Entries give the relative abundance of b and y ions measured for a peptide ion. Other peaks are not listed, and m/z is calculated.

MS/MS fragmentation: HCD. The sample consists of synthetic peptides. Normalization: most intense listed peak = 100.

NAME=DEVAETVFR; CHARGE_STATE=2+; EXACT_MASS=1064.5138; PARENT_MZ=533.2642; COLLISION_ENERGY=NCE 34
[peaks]
175.119 <21%> = y1
245.077 <100%> = b2
322.187 <7%> = y2
344.145 <16%> = b3
415.182 <3%> = b4
421.256 <7%> = y3
522.303 <25%> = y4
651.346 <32%> = y5
722.383 <79%> = y6
821.452 <30%> = y7

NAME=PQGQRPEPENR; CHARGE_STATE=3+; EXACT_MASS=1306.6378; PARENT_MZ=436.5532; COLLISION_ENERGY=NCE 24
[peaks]
175.119 <4%> = y1
226.119 <21%> = b2
289.162 <8%> = y2
397.201 <6%> = b7++
449.230 <1%> = y7++
510.249 <10%> = b9++
513.260 <4%> = y8++
515.257 <10%> = y4
541.771 <100%> = y9++
605.800 <84%> = y10++
741.353 <5%> = y6

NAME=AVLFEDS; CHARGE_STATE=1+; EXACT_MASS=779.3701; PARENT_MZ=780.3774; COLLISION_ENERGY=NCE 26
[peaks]
106.050 <4%> = y1
171.113 <15%> = b2
221.077 <7%> = y2
284.197 <100%> = b3
350.119 <20%> = y3
431.265 <63%> = b4
497.188 <85%> = y4
560.308 <81%> = b5
610.272 <59%> = y5
675.335 <64%> = b6

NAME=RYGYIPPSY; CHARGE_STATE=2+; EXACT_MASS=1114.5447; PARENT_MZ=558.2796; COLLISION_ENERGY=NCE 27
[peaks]
182.081 <26%> = y1
269.113 <4%> = y2
327.174 <2%> = b5++
366.166 <8%> = y3
375.700 <6%> = b6++
424.227 <2%> = b7++
463.219 <61%> = y4
467.743 <3%> = b8++
540.257 <10%> = b4
653.341 <100%> = b5
750.393 <3%> = b6
934.478 <19%> = b8

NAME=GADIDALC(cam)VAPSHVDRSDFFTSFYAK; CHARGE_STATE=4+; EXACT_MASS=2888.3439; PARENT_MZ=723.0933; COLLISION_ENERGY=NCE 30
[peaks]
129.066 <35%> = b2
147.113 <13%> = y1
218.150 <11%> = y2
244.093 <82%> = b3
357.177 <9%> = b4
381.213 <10%> = y3
472.204 <5%> = b5
528.282 <8%> = y4
543.241 <6%> = b6
602.953 <2%> = y15+++
615.314 <8%> = y5
635.304 <11%> = y16+++
656.325 <2%> = b7
658.983 <10%> = y17+++
684.833 <2%> = y11++
716.361 <5%> = y6
742.346 <3%> = y12++
745.349 <24%> = y19+++
783.044 <17%> = y20+++
791.880 <2%> = y13++
806.723 <4%> = y21+++
839.404 <7%> = b16++
845.065 <11%> = y22+++
860.410 <7%> = y14++
863.430 <6%> = y7
903.926 <7%> = y15++
915.424 <5%> = b9
952.452 <100%> = y16++
987.971 <90%> = y17++
1010.498 <8%> = y8
1037.505 <48%> = y18++
1117.520 <47%> = y19++
1174.062 <7%> = y20++
1267.094 <2%> = y22++
1368.658 <2%> = y11

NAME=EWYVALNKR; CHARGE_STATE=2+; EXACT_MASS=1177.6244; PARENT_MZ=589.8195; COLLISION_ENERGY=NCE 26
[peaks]
175.119 <7%> = y1
301.193 <2%> = y5++
303.214 <3%> = y2
316.129 <40%> = b2
350.727 <7%> = y6++
417.257 <15%> = y3
432.259 <31%> = y7++
479.193 <23%> = b3
525.298 <19%> = y8++
530.341 <30%> = y4
578.261 <5%> = b4
601.378 <100%> = y5
649.298 <4%> = b5
700.446 <62%> = y6
863.510 <81%> = y7

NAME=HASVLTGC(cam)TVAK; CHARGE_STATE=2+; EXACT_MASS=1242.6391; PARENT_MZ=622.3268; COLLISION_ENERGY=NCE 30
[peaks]
147.113 <9%> = y1
209.103 <100%> = b2
218.150 <18%> = y2
296.135 <12%> = b3
317.218 <5%> = y3
395.204 <12%> = b4
418.266 <5%> = y4
508.288 <11%> = b5
578.297 <2%> = y5
609.336 <5%> = b6
635.318 <14%> = y6
666.357 <4%> = b7
736.366 <23%> = y7
826.388 <4%> = b8
849.450 <26%> = y8
927.435 <11%> = b9
948.518 <14%> = y9
1026.504 <7%> = b10
1035.550 <81%> = y10
1097.541 <5%> = b11
1106.587 <35%> = y11

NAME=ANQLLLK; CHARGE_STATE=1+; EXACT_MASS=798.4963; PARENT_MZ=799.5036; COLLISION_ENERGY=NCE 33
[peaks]
147.113 <13%> = y1
186.087 <13%> = b2
260.197 <13%> = y2
314.146 <100%> = b3
373.281 <27%> = y3
427.230 <92%> = b4
486.365 <15%> = y4
540.314 <32%> = b5
614.424 <8%> = y5
653.398 <7%> = b6
728.466 <3%> = y6